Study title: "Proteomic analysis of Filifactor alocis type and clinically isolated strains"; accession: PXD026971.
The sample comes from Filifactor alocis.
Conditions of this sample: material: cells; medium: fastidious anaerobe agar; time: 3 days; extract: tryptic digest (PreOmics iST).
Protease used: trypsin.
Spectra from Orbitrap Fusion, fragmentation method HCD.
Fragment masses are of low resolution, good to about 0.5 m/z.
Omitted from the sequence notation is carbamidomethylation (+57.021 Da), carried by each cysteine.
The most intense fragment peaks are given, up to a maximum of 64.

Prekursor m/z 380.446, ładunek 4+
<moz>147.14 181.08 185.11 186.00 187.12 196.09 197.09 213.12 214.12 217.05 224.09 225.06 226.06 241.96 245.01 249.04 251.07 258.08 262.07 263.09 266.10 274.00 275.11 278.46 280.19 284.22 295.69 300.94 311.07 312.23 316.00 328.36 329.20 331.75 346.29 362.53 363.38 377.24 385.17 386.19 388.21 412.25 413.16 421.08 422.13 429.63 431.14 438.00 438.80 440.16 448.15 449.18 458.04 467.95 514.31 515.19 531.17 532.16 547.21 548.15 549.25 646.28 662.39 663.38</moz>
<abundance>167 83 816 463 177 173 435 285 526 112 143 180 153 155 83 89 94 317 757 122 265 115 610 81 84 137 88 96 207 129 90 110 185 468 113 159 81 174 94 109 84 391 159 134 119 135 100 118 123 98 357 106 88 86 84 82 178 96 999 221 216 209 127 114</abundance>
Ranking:
  QLSEGENVLHHQK (confidence 99%)
Matched intensity: 19% | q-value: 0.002 | Source protein: Adhesin domain-containing protein (HMPREF0389_01625, D6GU35) | Organism: Filifactor alocis | Neutral mass: 1517.755 Da | Residues the ladder does not order: Q1-S3, E4-V8, L9-H10
Assigned peaks:
  147.14 y(1)
  275.11 y(2)
  412.25 y(3)
  662.39 y(5)
  331.75 y(5)^2+
  329.20 b(3)
  214.12 a(2)